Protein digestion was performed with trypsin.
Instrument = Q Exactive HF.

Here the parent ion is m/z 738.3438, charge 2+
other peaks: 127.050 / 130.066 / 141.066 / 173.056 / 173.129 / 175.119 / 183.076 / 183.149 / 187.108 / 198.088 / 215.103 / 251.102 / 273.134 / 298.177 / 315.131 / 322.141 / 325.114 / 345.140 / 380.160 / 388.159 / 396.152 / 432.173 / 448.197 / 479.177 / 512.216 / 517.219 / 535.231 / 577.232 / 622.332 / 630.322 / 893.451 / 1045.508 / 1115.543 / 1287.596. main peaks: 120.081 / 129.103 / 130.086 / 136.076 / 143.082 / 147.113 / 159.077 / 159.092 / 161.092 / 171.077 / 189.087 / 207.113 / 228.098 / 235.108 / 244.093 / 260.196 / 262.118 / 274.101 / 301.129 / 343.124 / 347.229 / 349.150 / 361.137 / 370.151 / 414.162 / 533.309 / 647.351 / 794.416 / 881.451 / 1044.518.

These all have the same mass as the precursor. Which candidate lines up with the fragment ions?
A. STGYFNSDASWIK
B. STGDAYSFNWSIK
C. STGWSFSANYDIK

B, STGDAYSFNWSIK. Matched b and y ions per candidate: 5 for A, 13 for B and 5 for C.

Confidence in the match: 0.99
Marked peaks: 161.09 -> a2 | 136.08 -> imm. Y | 881.45 -> y7 | 189.09 -> b2 | 171.08 -> b2-H2O | 347.23 -> y3 | 533.31 -> y4 | 147.11 -> y1 | 228.10 -> b3-H2O | 647.35 -> y5 | 274.10 -> internal TGD | 1044.52 -> y8 | 343.12 -> b4-H2O | 207.11 -> internal AY-CO | 794.42 -> y6 | 349.15 -> internal SFN | 361.14 -> b4 | 244.09 -> internal GDA | 159.08 -> internal TG | 159.09 -> imm. W | 130.09 -> y1-NH3 | 235.11 -> internal AY | 129.10 -> y1-H2O | 120.08 -> imm. F | 301.13 -> internal NW | 262.12 -> internal FN | 370.15 -> internal NWS-H2O | 260.20 -> y2 | 414.16 -> b5-H2O | 273.13 -> internal NW-CO | 1115.54 -> y9 | 535.23 -> internal SFNW | 173.06 -> internal GD | 1287.60 -> y11 | 388.16 -> internal NWS | 512.22 -> internal YSFN | 432.17 -> b5 | 251.10 -> internal YS | 448.20 -> internal FNW | 345.14 -> internal TGDA | 141.07 -> internal TG-H2O | 630.32 -> y5-NH3 | 577.23 -> b6-H2O | 322.14 -> internal AYS